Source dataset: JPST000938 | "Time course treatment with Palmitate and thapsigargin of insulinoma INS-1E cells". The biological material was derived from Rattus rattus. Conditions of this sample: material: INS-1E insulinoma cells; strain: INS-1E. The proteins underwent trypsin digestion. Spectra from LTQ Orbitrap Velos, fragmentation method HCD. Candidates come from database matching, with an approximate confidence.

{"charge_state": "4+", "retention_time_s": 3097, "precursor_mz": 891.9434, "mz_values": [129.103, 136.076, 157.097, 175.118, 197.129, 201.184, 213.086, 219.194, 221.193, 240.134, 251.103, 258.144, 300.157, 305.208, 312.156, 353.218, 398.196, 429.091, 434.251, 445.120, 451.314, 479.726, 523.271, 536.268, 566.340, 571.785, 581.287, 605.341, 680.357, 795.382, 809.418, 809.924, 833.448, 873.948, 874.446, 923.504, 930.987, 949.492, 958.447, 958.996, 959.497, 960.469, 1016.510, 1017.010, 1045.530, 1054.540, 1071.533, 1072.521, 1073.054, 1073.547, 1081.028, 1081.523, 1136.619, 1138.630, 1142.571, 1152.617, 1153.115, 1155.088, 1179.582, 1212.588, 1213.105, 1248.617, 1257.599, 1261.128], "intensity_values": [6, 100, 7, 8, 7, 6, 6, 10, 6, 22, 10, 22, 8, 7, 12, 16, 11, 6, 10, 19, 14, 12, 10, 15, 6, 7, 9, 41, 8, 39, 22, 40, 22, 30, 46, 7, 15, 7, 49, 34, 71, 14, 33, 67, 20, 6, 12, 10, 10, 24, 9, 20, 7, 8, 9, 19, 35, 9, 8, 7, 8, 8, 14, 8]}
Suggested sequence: [iTRAQ8plex]-EM[Oxidation]VDYIADYLDGIEGRPVYPDVEPGYLR, probability 0.99
Modifications: an iTRAQ 8-plex tag on the N-terminus and oxidation on M2
Chemical formula: C154[13C]7H242N37[15N]O51S
Calculated monoisotopic mass: 3563.7437 Da
Explained intensity: 69%
Cleavages seen: 18 of 27
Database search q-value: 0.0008
Measured neutral mass: 3563.744 Da
Order not shown by the fragments: G12-I13, G15-R16, P17-Y19, P20-D21, V22-E23, P24-L27
Fragment annotation: 136.076 (immonium Y), 959.497 (y17^2 iso1), 1017.010 (y18^2 iso1), 958.447 (b5), 874.446 (y15^2 iso1), 605.341 (y5), 809.924 (y14^2 iso1), 795.382 (b4), 958.996 (y17^2), 1016.510 (y18^2), 873.948 (y15^2), 1073.547 (y19^2 iso1), 809.418 (y14^2), 833.448 (y7), 1081.523 (b16^2 iso1), 1045.530 (y9), 1257.599 (b8), 1071.533 (b6), 312.156 (int(PDV)), 1072.521 (b16-NH3^2), 434.251 (b1), 523.271 (y9^2), 1073.054 (y19^2), 1081.028 (b16^2), 581.287 (b2), 1142.571 (b7), 680.357 (b3), 300.157 (int(IAD)), 175.118 (y1), 305.208 (tag ion), 197.129 (int(PV)), 213.086 (int(PD))